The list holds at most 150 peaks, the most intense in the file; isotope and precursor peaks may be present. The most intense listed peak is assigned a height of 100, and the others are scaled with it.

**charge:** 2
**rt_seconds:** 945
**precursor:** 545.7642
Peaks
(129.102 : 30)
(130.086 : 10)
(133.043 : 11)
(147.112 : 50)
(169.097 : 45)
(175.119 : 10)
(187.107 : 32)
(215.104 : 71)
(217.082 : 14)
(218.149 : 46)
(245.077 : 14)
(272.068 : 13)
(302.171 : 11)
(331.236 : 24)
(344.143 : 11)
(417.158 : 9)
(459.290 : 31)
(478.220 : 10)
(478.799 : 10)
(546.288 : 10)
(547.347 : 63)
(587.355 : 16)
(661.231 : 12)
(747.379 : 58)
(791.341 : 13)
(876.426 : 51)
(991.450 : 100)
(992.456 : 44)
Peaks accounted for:
* 129.102 = y1-H2O
* 130.086 = y1-NH3
* 133.043 = imm(C(cam))
* 147.112 = y1
* 187.107 = a2
* 215.104 = b2
* 217.082 = internal-DE-CO
* 218.149 = y2
* 245.077 = internal-DE
* 331.236 = y3
* 344.143 = b3
* 417.158 = internal-C[Carbamidomethyl]QQ
* 459.290 = y4
* 587.355 = y5
* 747.379 = y6
* 876.426 = y7
* 991.450 = y8
* 992.456 = y8 iso1
Shortlist:
  VDEC[Carbamidomethyl]QQLAK: 99%
Molecular formula: C44H75N13O17S; Intensity explained: 76%; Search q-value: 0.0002; From protein: Plectin (PLEC, A0A8I3N0L9); Protein's organism: Canis lupus; Precursor neutral mass: 1089.514 Da; Order not shown by the fragments: none

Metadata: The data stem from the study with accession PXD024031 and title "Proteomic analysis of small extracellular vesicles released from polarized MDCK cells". Species of origin: Canis lupus familiaris. Sample details: strain: MDCK; material: small extracellular vesicles (100,000 g pellet) from conditioned medium; medium: culture medium without fetal bovine serum. Digestion enzyme: trypsin. The experiment used Q Exactive as its mass spectrometer.